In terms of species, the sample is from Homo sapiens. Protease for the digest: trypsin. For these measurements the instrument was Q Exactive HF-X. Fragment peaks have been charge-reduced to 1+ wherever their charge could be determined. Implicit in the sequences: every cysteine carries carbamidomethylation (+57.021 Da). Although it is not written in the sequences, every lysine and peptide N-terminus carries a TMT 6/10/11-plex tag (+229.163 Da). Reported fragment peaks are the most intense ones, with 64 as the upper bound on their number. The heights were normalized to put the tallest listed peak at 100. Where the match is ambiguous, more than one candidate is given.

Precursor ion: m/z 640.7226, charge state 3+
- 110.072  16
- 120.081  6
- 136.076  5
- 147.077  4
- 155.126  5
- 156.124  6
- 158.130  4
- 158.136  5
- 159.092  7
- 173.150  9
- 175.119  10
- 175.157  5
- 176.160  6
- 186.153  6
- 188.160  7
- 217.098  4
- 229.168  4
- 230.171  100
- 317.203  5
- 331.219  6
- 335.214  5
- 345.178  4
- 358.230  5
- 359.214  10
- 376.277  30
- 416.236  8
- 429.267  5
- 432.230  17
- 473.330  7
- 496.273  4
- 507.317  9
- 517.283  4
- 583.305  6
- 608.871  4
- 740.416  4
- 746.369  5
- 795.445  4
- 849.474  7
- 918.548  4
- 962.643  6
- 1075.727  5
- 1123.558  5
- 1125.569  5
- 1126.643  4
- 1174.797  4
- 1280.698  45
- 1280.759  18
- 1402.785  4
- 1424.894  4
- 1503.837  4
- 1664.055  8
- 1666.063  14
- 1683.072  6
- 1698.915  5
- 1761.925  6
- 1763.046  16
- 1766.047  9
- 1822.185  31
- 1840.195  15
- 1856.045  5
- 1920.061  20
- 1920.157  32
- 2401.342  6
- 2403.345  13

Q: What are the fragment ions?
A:
mz,ion
376.277,y1
962.643,y5
1075.727,y6
1174.797,y7
1424.894,y9
359.214,b1
496.273,b2
583.305,b3
746.369,b4
331.219,a1
1920.157,precursor
110.072,imm. H
136.076,imm. Y
230.171,tag ion

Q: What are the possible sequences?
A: EHSYVLSAAKK
Match probability: 0.99

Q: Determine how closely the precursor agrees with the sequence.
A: The expected m/z is 640.7222, making the error +0.6 ppm.

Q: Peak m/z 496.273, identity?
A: The peak at m/z 496.273 is b2: the first 2 residues (EH), charge 1+.

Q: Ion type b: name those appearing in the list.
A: b1, b2, b3 and b4.